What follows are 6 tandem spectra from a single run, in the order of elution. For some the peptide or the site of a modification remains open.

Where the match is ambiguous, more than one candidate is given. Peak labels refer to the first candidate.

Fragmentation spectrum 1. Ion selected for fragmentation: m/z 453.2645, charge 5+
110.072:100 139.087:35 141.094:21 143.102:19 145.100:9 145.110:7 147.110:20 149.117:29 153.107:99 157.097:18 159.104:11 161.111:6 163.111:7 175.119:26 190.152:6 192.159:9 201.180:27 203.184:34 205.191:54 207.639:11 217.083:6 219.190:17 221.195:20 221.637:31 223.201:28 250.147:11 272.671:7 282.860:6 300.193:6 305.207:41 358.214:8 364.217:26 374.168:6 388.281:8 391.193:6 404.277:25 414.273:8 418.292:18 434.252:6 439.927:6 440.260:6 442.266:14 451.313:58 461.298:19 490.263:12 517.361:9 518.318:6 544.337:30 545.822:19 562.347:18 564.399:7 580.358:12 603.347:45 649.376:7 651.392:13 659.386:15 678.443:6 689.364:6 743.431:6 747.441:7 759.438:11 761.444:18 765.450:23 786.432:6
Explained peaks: 110.072 = imm(H); 221.637 = b1^2; 305.207 = whole tag; 364.217 = b4^3; 414.273 = a1; 439.927 = b6^3; 440.260 = b6^3 isotope; 442.266 = b1; 451.313 = y1; 545.822 = b4^2; 564.399 = y2; 649.376 = internal K(itraq8)TD; 659.386 = b6^2; 678.443 = y3
Best hit: (itraq8)-HK(itraq8)TDLNHENLK(itraq8) selected as M+1
Assignment confidence: 0.70
Also possible: (itraq8)-HK(itraq8)TDLN(deam)HENLK(itraq8) (confidence 0.20); (itraq8)-HK(itraq8)TDLNHEN(deam)LK(itraq8) (confidence 0.05)

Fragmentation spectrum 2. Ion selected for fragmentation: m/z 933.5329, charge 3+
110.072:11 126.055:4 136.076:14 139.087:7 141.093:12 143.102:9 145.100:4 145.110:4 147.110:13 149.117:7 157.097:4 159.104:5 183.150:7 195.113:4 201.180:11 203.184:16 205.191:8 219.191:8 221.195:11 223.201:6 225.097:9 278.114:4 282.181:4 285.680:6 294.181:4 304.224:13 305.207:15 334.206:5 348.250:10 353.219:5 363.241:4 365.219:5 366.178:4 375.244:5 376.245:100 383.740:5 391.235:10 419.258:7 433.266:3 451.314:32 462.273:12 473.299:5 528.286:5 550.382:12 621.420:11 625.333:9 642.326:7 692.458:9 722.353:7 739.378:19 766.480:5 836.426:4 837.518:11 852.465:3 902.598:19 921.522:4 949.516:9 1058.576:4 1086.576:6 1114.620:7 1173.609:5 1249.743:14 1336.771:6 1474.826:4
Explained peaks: 110.072 = imm(H); 136.076 = imm(Y); 195.113 = internal PP; 225.097 = internal HS; 278.114 = internal YN; 282.181 = internal PLA; 294.181 = internal PPV; 348.250 = a1; 353.219 = internal PLAA; 365.219 = internal PPVA; 376.245 = b1; 391.235 = internal PPPV; 451.314 = y1; 462.273 = internal PPPVA; 473.299 = b2; 550.382 = y2; 621.420 = y3; 625.333 = internal PPPVAY; 642.326 = internal PPVAYN; 692.458 = y4; 766.480 = b5; 837.518 = b6; 902.598 = y6; 1114.620 = b8; 1249.743 = y9; 1336.771 = y10
Best hit: (itraq8)-APPPVAYNPIHSPSYPLAAVK(itraq8) selected as M+1
Assignment confidence: 0.99

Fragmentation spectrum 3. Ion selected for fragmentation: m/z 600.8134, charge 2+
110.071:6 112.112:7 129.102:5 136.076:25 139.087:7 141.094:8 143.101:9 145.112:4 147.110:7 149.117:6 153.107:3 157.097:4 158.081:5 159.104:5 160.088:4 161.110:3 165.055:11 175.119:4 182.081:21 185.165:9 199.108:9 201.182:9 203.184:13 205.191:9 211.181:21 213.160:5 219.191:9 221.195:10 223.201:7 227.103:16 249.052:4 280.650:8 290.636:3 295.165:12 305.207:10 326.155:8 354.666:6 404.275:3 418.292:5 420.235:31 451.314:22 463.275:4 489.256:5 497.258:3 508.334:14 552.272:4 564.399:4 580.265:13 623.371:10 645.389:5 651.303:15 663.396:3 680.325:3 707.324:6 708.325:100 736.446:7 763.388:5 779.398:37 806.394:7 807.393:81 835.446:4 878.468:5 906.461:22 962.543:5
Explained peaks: 129.102 = internal GV-CO; 136.076 = imm(Y); 157.097 = internal GV; 182.081 = y1; 185.165 = internal VL-CO; 213.160 = internal VL; 295.165 = y2; 420.235 = b1; 552.272 = a2; 580.265 = b2; 651.303 = b3; 680.325 = a4; 708.325 = b4; 779.398 = a5; 807.393 = b5; 878.468 = a6; 906.461 = b6
Best hit: (itraq8)-DC(cam)AGVVLY
Assignment confidence: 0.99

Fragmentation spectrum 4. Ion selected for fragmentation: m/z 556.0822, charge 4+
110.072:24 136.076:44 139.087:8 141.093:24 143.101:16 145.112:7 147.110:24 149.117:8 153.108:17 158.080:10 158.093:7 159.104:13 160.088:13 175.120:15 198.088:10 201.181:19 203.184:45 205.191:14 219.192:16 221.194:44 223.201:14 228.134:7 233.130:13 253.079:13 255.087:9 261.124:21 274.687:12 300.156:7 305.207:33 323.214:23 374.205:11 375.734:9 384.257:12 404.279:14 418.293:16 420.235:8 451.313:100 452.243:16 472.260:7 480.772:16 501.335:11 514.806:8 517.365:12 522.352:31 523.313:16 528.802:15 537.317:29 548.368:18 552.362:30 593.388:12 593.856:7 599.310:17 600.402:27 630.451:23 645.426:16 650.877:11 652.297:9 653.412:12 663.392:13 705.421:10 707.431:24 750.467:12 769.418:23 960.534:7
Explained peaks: 300.156 = internal LGE; 451.313 = y1; 472.260 = b6-NH3^2; 480.772 = b6^2; 522.352 = y2; 528.802 = b7-NH3^2; 537.317 = b7^2; 593.388 = y3; 593.856 = b8^2; 650.877 = b9^2; 707.431 = y4; 960.534 = b6
Best hit: K(itraq8)NNLGELINTLNAAK(itraq8)
Assignment confidence: 0.70
Also possible: (itraq8)-KNNLGELINTLNAAK(itraq8) (confidence 0.25)

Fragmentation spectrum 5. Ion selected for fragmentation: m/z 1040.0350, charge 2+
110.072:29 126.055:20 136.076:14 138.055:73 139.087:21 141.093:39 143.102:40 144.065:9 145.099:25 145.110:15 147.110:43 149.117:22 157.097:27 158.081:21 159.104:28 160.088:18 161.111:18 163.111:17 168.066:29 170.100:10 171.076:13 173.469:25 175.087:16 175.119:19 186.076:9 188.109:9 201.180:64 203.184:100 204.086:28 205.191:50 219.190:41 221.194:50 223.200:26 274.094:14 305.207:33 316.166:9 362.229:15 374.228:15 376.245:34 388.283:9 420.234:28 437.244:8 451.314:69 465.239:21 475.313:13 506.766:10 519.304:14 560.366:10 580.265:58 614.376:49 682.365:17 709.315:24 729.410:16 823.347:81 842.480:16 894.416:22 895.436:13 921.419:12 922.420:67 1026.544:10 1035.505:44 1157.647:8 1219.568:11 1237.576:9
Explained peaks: 136.076 = imm(Y); 437.244 = a1; 451.314 = y1; 465.239 = b1; 580.265 = b2; 614.376 = y2; 709.315 = b3; 729.410 = y3; 823.347 = b4; 842.480 = y4; 922.420 = b5; 1026.544 = y5-H2O; 1035.505 = b6; 1157.647 = y6; 1219.568 = b7-H2O; 1237.576 = b7
Best hit: (itraq8)-C(cam)DENVLW(ox)LDYK(itraq8)
Assignment confidence: 0.90

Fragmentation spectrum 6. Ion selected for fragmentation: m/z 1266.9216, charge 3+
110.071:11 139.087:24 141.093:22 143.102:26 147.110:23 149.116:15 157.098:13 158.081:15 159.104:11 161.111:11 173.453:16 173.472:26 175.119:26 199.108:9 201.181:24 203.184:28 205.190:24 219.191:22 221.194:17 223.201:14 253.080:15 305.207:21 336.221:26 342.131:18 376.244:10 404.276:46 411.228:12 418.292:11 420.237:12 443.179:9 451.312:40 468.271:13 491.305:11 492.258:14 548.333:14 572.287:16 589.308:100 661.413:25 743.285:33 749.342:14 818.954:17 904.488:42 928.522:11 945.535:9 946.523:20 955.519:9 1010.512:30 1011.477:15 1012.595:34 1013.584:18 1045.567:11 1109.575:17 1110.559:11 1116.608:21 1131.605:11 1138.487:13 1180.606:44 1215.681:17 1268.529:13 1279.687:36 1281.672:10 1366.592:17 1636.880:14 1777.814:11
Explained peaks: 175.119 = y1; 342.131 = internal PED; 404.276 = b1; 443.179 = internal PEDT; 491.305 = b2; 492.258 = y4; 548.333 = b3; 572.287 = y5-NH3; 589.308 = y5; 661.413 = b4; 749.342 = y6; 1010.512 = b7; 1109.575 = b8; 1138.487 = y9; 1180.606 = b9; 1215.681 = b10-CH4SO; 1279.687 = b10; 1366.592 = y11
Best hit: (itraq8)-VSGISM(ox)DVAVPEDTGQDPALEVEQC(cam)TC(cam)PPGYR selected as M+1
Assignment confidence: 0.90

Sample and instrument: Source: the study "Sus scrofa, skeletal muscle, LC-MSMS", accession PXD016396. Species of origin: Sus scrofa domesticus. Sample conditions: run type: fraction series; strain: Duroc x Landrace x Large White crossbred; material: longissimus dorsi skeletal muscle; multiplexed diets: control (1.31% lysine), lysine deficiency (0.83% lysine), lysine rescue, pooled reference; fraction: 10. The peptides result from digestion with trypsin. Instrument: Orbitrap Fusion; fragmentation: HCD.